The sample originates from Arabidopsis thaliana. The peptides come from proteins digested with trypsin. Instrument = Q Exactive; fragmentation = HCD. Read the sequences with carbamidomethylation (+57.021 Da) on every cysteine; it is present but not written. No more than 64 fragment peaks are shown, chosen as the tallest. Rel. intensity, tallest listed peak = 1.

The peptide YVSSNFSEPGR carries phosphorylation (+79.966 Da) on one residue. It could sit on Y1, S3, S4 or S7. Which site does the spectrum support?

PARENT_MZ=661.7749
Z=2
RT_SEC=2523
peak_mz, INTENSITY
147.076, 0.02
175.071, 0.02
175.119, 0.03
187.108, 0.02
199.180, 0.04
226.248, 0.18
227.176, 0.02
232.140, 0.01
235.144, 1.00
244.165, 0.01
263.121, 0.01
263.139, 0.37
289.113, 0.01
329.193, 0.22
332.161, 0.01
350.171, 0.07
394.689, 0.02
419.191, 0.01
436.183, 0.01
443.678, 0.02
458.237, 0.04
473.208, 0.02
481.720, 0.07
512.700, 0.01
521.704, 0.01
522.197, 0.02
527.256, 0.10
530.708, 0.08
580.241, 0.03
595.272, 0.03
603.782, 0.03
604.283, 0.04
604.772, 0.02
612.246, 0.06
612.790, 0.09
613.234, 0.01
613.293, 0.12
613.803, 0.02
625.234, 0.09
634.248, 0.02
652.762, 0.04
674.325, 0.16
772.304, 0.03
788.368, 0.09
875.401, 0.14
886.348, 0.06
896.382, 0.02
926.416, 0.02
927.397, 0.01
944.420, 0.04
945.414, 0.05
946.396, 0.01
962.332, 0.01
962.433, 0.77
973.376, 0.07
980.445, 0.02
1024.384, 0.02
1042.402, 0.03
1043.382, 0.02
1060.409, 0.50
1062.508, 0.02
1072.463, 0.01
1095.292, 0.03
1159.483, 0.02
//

Agreement with y5 at 625.234, y6 at 772.304 and y7 at 886.348 is found for S7 but not for S4. A modification at S7 accounts for b3 at 350.171, y5 at 625.234 and y8 at 973.376, whereas one at S3 does not. The signal assigned to b2 at 263.139, y5 at 625.234 and y9 at 1060.409 is compatible with S7 and not with Y1. Localized to S7: YVSSNFS(+79.97)EPGR.

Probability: 0.99
Identified fragments: 175.119 is y1; 232.140 is y2; 329.193 is y3; 458.237 is y4; 625.234 is y5; 772.304 is y6; 886.348 is y7; 443.678 is y7^2; 973.376 is y8; 1060.409 is y9; 530.708 is y9^2; 1159.483 is y10; 580.241 is y10^2; 263.139 is b2; 350.171 is b3; 527.256 is y5-H3PO4; 674.325 is y6-H3PO4; 788.368 is y7-H3PO4; 394.689 is y7-H3PO4^2; 875.401 is y8-H3PO4; 962.433 is y9-H3PO4; 1042.402 is y9-H2O; 1043.382 is y9-NH3; 481.720 is y9-H3PO4^2; 521.704 is y9-H2O^2; 522.197 is y9-NH3^2; 332.161 is b3-H2O; 419.191 is b4-H2O; 896.382 is b8-H3PO4; 235.144 is a2; 612.790 is precursor-H3PO4^2; 147.076 is internal SS-CO; 175.071 is internal SS; 187.108 is internal VS; 289.113 is internal SSN; 436.183 is internal SSNF; 613.293 is precursor-H3PO4^2+i